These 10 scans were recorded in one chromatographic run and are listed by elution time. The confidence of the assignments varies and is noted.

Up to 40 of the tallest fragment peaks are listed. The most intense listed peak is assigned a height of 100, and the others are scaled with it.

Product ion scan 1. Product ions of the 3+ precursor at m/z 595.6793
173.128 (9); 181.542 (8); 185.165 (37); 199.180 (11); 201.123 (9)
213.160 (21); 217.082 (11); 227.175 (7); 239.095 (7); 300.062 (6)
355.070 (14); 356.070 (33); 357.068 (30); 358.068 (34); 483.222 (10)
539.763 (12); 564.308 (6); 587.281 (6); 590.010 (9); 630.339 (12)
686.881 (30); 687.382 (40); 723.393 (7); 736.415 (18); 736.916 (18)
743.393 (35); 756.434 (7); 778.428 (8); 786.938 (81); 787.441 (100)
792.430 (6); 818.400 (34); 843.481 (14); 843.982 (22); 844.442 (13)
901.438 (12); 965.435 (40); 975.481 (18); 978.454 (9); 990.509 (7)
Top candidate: VLTVIN[+0.9840]QTQKENLRK (prob. 35%); else VLTVINQTQ[+0.9840]KENLRK (prob. 20%); else VLTVINQTQKEN[+0.9840]LRK (prob. 15%); else VLTVINQ[+0.9840]TQKENLRK (prob. 15%); else anything else (prob. 15%)
The fragments leave the site open.
Fragment ions (top candidate): 185.165 -> a2 | 213.160 -> b2 | 564.308 -> y9-NH3^2 | 630.339 -> y10^2 | 686.881 -> y11^2 | 687.382 -> y11^2+i | 736.415 -> y12^2 | 736.916 -> y12^2+i | 778.428 -> y13-NH3^2 | 786.938 -> y13^2 | 787.441 -> y13^2+i | 843.481 -> y14^2 | 843.982 -> y14^2+i

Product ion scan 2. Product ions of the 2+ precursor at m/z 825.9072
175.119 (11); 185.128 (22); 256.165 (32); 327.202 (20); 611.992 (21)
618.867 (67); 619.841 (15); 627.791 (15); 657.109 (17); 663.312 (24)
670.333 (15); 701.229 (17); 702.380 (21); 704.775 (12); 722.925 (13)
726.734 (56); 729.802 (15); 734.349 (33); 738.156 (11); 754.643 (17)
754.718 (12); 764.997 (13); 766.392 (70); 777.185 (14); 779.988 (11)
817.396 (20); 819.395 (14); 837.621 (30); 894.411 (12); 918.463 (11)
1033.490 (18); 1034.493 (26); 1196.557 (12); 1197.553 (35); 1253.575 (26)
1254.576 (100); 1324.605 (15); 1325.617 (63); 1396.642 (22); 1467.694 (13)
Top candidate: ALAAAGYDVEK[+72.0211]NNSR (prob. 75%); else anything else (prob. 25%)
Fragment ions: 175.119 -> y1 | 185.128 -> b2 | 256.165 -> b3 | 327.202 -> b4 | 817.396 -> p-NH3^2 | 819.395 -> y6 | 918.463 -> y7 | 1033.490 -> y8 | 1196.557 -> y9 | 1253.575 -> y10 | 1324.605 -> y11

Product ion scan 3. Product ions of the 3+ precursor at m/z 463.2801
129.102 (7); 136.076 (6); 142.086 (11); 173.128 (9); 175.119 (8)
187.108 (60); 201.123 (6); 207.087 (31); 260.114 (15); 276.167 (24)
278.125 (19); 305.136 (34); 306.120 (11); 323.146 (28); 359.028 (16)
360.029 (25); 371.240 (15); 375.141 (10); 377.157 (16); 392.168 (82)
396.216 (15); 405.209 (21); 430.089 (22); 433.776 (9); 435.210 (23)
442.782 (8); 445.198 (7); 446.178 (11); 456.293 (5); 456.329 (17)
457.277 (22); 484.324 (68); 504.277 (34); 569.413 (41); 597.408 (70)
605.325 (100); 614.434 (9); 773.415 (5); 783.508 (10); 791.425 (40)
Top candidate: RTLLIK[+58.0055]TVETR (prob. 75%); else anything else (prob. 25%)
Fragment ions: 173.128 -> internal TV-CO | 175.119 -> y1 | 201.123 -> internal TV | 276.167 -> y2 | 371.240 -> b3 | 396.216 -> y6^2 | 405.209 -> y3 | 433.776 -> b7-H2O^2 | 442.782 -> b7^2 | 456.329 -> a4 | 457.277 -> p-H2O^3 | 484.324 -> b4 | 504.277 -> y4 | 569.413 -> a5 | 597.408 -> b5 | 605.325 -> y5 | 773.415 -> y6-H2O | 783.508 -> b6 | 791.425 -> y6

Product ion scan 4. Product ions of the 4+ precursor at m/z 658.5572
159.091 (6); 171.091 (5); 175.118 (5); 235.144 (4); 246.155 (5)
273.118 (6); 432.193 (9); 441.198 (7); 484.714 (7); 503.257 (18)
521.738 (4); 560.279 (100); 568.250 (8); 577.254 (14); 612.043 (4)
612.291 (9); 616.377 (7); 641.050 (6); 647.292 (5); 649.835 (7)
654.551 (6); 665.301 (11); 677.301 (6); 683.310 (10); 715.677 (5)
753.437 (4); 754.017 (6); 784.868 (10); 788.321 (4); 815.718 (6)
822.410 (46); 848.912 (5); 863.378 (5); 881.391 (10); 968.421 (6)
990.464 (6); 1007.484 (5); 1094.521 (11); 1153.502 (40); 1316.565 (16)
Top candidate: ADK[+58.0055]DYHFKVDNDENEHQLSLR (prob. 35%); else anything else (prob. 65%)
Fragment ions: 175.118 -> y1 | 612.043 -> y19^4 | 612.291 -> y10-NH3^2 | 616.377 -> y5 | 753.437 -> y6 | 784.868 -> y13^2 | 788.321 -> b6 | 815.718 -> y19^3 | 848.912 -> y14^2

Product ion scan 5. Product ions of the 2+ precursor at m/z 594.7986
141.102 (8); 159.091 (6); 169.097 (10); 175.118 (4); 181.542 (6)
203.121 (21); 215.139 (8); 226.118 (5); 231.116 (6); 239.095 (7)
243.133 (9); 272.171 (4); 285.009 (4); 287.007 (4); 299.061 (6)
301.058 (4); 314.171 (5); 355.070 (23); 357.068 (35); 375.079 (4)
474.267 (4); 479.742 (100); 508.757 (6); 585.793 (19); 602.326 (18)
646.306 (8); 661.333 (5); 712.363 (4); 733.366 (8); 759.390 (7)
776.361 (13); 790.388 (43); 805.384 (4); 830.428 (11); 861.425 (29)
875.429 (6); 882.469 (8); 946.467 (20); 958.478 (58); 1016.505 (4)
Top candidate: MVPAGMGAGLER (prob. 90%)
Fragment ions: 141.102 -> internal PA-CO | 169.097 -> internal PA | 175.118 -> y1 | 203.121 -> a2 | 215.139 -> internal LE-CO | 226.118 -> internal PAG | 231.116 -> b2 | 243.133 -> internal LE | 474.267 -> y4 | 479.742 -> y10^2 | 585.793 -> p-H2O^2 | 602.326 -> y6 | 733.366 -> y7 | 790.388 -> y8 | 861.425 -> y9 | 958.478 -> y10

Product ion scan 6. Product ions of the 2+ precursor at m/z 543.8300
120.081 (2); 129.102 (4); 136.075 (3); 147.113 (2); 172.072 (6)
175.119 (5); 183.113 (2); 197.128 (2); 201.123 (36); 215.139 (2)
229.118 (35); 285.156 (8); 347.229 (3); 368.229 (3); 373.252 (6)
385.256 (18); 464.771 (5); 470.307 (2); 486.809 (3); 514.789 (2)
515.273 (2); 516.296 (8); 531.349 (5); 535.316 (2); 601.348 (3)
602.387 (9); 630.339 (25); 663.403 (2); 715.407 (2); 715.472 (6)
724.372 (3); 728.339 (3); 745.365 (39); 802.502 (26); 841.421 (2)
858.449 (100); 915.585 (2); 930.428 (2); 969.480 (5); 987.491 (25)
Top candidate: NGLSLAALK[+72.0211]K (prob. 75%); else anything else (prob. 25%)
Fragment ions: 129.102 -> y1-H2O | 147.113 -> y1 | 172.072 -> b2 | 285.156 -> b3 | 347.229 -> y2 | 486.809 -> y9^2 | 531.349 -> y4 | 535.316 -> p-NH3^2 | 602.387 -> y5 | 715.472 -> y6 | 802.502 -> y7 | 915.585 -> y8

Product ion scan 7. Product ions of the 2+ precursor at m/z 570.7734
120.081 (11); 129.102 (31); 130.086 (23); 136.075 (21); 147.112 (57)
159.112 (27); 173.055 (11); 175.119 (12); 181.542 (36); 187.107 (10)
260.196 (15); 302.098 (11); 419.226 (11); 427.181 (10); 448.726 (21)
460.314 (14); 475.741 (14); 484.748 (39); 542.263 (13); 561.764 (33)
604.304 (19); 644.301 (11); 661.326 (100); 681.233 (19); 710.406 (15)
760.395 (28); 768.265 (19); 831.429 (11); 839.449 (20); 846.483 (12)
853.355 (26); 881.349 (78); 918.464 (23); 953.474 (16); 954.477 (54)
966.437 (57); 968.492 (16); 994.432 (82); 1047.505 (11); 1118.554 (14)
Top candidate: GDEELDSLIK with a sodium ion in place of a proton (+21.982 Da); the site is not settled (prob. 90%)
Fragment ions: 129.102 -> y1-H2O | 130.086 -> y1-NH3 | 147.112 -> y1 | 173.055 -> b2 | 260.196 -> y2 | 302.098 -> b3 | 460.314 -> y4 | 475.741 -> y8-H2O^2 | 484.748 -> y8^2 | 542.263 -> y9^2 | 561.764 -> p-H2O^2 | 681.233 -> b6 | 710.406 -> y6 | 768.265 -> b7 | 839.449 -> y7 | 853.355 -> a8 | 881.349 -> b8 | 966.437 -> a9 | 968.492 -> y8 | 994.432 -> b9

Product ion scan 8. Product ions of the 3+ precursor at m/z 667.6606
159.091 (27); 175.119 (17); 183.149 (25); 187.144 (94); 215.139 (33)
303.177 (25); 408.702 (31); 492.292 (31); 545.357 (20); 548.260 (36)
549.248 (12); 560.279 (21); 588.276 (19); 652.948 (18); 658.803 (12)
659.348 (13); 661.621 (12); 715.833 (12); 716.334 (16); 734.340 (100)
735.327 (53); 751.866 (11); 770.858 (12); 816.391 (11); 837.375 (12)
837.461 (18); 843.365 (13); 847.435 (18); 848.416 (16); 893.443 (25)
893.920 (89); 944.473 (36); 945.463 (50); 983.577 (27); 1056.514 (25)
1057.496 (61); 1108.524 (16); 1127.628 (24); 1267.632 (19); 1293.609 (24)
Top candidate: TLLDQHGQYPIWMN[+0.9840]QR (prob. 60%); else anything else (prob. 40%)
Fragment ions: 159.091 -> imm. W | 175.119 -> y1 | 187.144 -> a2 | 215.139 -> b2 | 303.177 -> y2 | 549.248 -> y4 | 715.833 -> y11^2 | 716.334 -> y11^2+i | 735.327 -> y5 | 837.375 -> y13^2 | 848.416 -> y6 | 893.443 -> b8 | 893.920 -> y14^2 | 945.463 -> y7 | 1056.514 -> b9 | 1108.524 -> y8 | 1293.609 -> y10

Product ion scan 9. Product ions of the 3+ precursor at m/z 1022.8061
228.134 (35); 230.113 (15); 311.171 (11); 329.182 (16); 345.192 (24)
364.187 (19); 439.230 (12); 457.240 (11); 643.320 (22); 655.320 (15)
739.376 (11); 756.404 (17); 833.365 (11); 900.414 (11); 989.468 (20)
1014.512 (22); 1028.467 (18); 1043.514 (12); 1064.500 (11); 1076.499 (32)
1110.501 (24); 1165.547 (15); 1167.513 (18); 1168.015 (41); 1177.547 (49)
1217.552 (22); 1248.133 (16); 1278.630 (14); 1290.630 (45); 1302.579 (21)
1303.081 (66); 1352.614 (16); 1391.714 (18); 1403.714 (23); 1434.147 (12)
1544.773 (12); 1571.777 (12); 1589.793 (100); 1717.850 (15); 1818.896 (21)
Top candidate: no confident match

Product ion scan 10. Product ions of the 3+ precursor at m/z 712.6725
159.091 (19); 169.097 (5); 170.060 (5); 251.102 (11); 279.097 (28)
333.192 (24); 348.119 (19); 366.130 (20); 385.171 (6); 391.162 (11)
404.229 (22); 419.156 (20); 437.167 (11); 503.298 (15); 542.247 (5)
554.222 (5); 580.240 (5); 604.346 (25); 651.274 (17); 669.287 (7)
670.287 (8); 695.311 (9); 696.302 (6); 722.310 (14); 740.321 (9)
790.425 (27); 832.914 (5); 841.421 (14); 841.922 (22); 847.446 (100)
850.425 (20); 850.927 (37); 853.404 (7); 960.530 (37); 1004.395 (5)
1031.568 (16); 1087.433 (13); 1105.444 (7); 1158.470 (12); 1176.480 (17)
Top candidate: YDSAPAT[-18.0106]DGSGTALGWTVAWK (prob. 45%); else YDSAPATDGS[-18.0106]GTALGWTVAWK (prob. 15%); else YDSAPATD[-18.0106]GSGTALGWTVAWK (prob. 15%); else YDSAPATDGSGT[-18.0106]ALGWTVAWK (prob. 10%); else anything else (prob. 15%)
The fragments leave the site open.
Fragment ions (top candidate): 159.091 -> imm. W | 169.097 -> internal AP | 251.102 -> a2 | 279.097 -> b2 | 333.192 -> y2 | 348.119 -> b3-H2O | 366.130 -> b3 | 404.229 -> y3 | 419.156 -> b4-H2O | 437.167 -> b4 | 503.298 -> y4 | 604.346 -> y5 | 670.287 -> b7-H2O | 790.425 -> y6 | 841.421 -> y17-H2O^2 | 841.922 -> y17-H2O^2+i | 847.446 -> y7 | 850.425 -> y17^2 | 850.927 -> y17^2+i | 960.530 -> y8 | 1004.395 -> b11 | 1031.568 -> y9 | 1087.433 -> b12-H2O | 1105.444 -> b12 | 1158.470 -> b13-H2O | 1176.480 -> b13

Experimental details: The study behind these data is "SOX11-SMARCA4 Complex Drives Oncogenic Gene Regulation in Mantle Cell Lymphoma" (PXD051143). The sample derives from Homo sapiens. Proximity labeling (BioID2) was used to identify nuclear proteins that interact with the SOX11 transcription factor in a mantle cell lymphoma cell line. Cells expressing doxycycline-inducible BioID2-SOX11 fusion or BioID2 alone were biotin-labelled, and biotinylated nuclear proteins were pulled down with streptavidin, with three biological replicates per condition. Protein cleavage by trypsin. Fragmentation was carried out by HCD, with Orbitrap Fusion Lumos as the instrument.